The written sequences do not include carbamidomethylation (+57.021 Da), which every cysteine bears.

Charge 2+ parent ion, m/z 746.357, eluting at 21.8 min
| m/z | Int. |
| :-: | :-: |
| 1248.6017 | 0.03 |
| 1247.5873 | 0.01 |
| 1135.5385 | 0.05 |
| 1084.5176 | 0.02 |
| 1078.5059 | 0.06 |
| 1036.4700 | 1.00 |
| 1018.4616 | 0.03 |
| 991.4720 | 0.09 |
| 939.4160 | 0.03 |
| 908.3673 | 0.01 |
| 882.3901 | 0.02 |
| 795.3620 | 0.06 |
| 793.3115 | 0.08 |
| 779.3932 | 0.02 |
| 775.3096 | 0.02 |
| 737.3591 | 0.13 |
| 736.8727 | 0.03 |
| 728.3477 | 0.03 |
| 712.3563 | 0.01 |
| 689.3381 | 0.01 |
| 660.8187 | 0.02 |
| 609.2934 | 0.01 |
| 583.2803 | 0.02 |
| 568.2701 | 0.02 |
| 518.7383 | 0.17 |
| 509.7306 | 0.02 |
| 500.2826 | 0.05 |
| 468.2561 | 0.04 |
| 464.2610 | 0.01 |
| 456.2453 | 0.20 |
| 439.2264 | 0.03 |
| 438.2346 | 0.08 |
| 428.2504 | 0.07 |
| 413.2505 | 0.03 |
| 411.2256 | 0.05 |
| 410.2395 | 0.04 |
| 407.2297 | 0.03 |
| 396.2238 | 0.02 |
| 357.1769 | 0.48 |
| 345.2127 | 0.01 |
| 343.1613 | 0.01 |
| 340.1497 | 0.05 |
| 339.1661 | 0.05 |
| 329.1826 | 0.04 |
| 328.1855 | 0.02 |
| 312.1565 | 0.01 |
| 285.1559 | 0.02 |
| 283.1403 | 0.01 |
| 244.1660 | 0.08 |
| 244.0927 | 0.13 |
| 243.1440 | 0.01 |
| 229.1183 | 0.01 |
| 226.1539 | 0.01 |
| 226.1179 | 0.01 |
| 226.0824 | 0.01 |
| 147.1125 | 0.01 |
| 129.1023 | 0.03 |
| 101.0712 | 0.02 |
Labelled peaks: 147.1125 = y1 +K; 244.1660 = y2 +P; 468.2561 = y4 +SH; 583.2803 = y5 +D; 795.3620 = y7 +PD; 882.3901 = y8 +S; 939.4160 = y9 +G; 1036.4700 = y10 +P; 518.7383 = y10²⁺; 1135.5385 = y11 +V; 568.2701 = y11²⁺; 244.0927 = b2 +QD; 357.1769 = b3 +L; 456.2453 = b4 +V; 129.1023 = y1-H2O; 226.1539 = y2-H2O; 1018.4616 = y10-H2O; 509.7306 = y10-H2O²⁺; 226.0824 = b2-H2O; 339.1661 = b3-H2O; 340.1497 = b3-NH3; 438.2346 = b4-H2O; 101.0712 = a1; 329.1826 = a3; 428.2504 = a4; 229.1183 = internal DL; 328.1855 = internal DLV
Candidate peptides:
1. QDLVPGSPDDSHPK 99%
PTMs: none
Theoretical neutral mass: 1490.7001 Da
Share of listed intensity explained: 75%
Cleavages seen: 10 of 13
Measured neutral mass: 1490.699 Da

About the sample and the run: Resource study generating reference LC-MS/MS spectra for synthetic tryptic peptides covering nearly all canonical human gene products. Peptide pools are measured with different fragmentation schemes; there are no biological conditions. Fragmentation by HCD. Source: synthetic peptides.